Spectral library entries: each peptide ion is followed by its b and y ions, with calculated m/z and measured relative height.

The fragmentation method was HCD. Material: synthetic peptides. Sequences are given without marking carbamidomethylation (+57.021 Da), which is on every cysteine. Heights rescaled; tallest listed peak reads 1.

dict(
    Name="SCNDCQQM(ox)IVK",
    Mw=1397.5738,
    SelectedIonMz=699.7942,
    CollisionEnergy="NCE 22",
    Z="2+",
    peaks={147.113: (0.760, "y1"), 246.181: (0.470, "y2"), 248.070: (0.960, "b2"), 359.265: (0.250, "y3"), 362.113: (0.160, "b3"), 461.728: (0.020, "y7++"), 477.140: (0.320, "b4"), 506.301: (0.290, "y4"), 576.263: (0.360, "y9++"), 634.359: (0.320, "y5"), 637.170: (0.100, "b5"), 656.278: (0.220, "y10++"), 762.418: (0.260, "y6"), 765.229: (0.110, "b6"), 893.288: (0.110, "b7"), 922.448: (0.440, "y7"), 1037.475: (0.430, "y8"), 1040.323: (0.140, "b8"), 1151.518: (1.000, "y9"), 1153.407: (0.180, "b9"), 1252.475: (0.350, "b10")}
)

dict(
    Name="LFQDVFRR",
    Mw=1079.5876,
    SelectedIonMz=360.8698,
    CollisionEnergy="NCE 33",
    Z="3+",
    peaks={175.119: (0.890, "y1"), 261.160: (0.040, "b2"), 289.182: (0.660, "y4++"), 346.696: (0.110, "y5++"), 389.218: (0.070, "b3"), 410.725: (0.470, "y6++"), 478.288: (0.050, "y3"), 484.259: (1.000, "y7++"), 577.357: (0.060, "y4"), 692.384: (0.060, "y5"), 820.442: (0.040, "y6")}
)

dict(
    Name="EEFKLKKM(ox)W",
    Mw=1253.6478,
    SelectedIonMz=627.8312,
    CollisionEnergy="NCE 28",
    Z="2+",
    peaks={205.097: (0.110, "y1"), 259.092: (0.350, "b2"), 352.133: (0.310, "y2"), 425.254: (0.090, "y6++"), 452.269: (0.050, "b7++"), 480.228: (0.280, "y3"), 498.789: (1.000, "y7++"), 525.786: (0.680, "b8++"), 534.256: (0.080, "b4"), 563.310: (0.230, "y8++"), 608.323: (0.310, "y4"), 647.340: (0.220, "b5"), 721.407: (0.490, "y5"), 775.435: (0.110, "b6"), 849.502: (0.280, "y6"), 903.530: (0.260, "b7"), 996.570: (0.250, "y7"), 1050.565: (0.040, "b8")}
)

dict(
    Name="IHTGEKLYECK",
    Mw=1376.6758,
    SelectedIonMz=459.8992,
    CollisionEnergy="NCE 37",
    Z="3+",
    peaks={147.113: (0.190, "y1"), 251.150: (0.660, "b2"), 300.128: (0.020, "y4++"), 307.143: (1.000, "y2"), 333.682: (0.060, "b6++"), 352.198: (0.080, "b3"), 409.219: (0.020, "b4"), 420.718: (0.040, "y6++"), 436.186: (0.230, "y3"), 513.750: (0.050, "y8++"), 538.262: (0.070, "b5"), 564.274: (0.090, "y9++"), 599.249: (0.620, "y4"), 632.803: (0.020, "y10++"), 666.357: (0.040, "b6"), 712.333: (0.290, "y5"), 840.428: (0.080, "y6"), 969.471: (0.020, "y7"), 1026.492: (0.040, "y8"), 1127.540: (0.020, "y9")}
)